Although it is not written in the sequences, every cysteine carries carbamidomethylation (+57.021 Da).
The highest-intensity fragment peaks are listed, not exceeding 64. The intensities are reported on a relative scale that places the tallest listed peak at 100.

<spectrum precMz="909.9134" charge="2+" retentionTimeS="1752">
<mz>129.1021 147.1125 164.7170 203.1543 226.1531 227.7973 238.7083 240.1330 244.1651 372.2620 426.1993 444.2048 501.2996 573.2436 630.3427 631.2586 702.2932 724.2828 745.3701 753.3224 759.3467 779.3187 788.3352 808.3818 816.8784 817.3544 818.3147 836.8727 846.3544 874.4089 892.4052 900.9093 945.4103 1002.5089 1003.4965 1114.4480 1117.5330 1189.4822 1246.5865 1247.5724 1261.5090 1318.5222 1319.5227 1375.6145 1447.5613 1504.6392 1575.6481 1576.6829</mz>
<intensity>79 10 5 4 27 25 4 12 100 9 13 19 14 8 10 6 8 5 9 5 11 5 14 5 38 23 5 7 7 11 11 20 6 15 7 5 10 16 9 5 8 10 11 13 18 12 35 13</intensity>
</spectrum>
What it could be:
1. GEKEEEDKEDEEKPK | high
Mods: none
Matched intensity: 78%
Bonds covered: 13 of 14
Order taken from the database: G1-E2
Annotated peaks: 147.11 (y1) | 244.17 (y2) | 372.26 (y3) | 501.30 (y4) | 630.34 (y5) | 745.37 (y6) | 874.41 (y7) | 1002.51 (y8) | 1117.53 (y9) | 1246.59 (y10) | 1375.61 (y11) | 1504.64 (y12) | 816.88 (y13^2+) | 444.20 (b4) | 573.24 (b5) | 702.29 (b6) | 945.41 (b8) | 1189.48 (b10) | 1318.52 (b11) | 1447.56 (b12) | 724.28 (b12^2+) | 1575.65 (b13) | 788.34 (b13^2+) | 836.87 (b14^2+) | 129.10 (y1-H2O) | 226.15 (y2-H2O) | 426.20 (b4-H2O) | 779.32 (b13-H2O^2+) | 900.91 (parent-H2O^2+) | 1319.52 (b11 isotope)

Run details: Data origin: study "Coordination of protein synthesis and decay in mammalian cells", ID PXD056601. The sample was sourced from Mus musculus. The digestion used trypsin. The instrument in this experiment was Orbitrap Exploris 480; ions were fragmented by HCD.